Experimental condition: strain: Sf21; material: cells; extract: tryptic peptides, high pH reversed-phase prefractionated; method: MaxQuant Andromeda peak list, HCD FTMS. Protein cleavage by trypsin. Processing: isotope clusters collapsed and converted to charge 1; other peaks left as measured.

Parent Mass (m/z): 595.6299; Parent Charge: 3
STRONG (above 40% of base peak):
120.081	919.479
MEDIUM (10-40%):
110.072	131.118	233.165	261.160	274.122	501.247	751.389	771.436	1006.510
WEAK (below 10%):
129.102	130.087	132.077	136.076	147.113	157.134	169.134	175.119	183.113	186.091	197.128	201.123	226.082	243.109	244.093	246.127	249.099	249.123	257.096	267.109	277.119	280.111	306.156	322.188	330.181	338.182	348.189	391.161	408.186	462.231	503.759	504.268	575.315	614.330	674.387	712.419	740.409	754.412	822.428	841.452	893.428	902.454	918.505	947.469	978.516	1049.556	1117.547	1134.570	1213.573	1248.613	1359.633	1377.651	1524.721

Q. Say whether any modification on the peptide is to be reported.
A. No, nothing to report.

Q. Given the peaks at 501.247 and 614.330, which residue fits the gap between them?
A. A difference of 113.083 is observed; it matches leucine or isoleucine (L/I), residue mass 113.084.

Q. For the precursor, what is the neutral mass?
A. 1783.868 Da, i.e. (m/z − 1.00728) × 3.

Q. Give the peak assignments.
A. 175.119 y1, 338.182 y2, 501.247 y3, 614.330 y4, 751.389 y5, 822.428 y6, 919.479 y7, 1006.510 y8, 503.759 y8 2+, 1134.570 y9, 1248.613 y10, 1377.651 y11, 1524.721 y12, 261.160 b2, 902.454 y7-NH3, 1117.547 y9-NH3, 1359.633 y11-H2O, 233.165 a2, 226.082 EN-H2O internal, 243.109 NQ internal, 244.093 EN internal, 249.123 FE-CO internal, 277.119 FE internal, 306.156 PAH internal, 322.188 AHI internal, 391.161 FEN internal, 110.072 immonium H, 120.081 immonium F, 136.076 immonium Y

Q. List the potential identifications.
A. FLFENQSPAHIYYR
Match confidence: 99%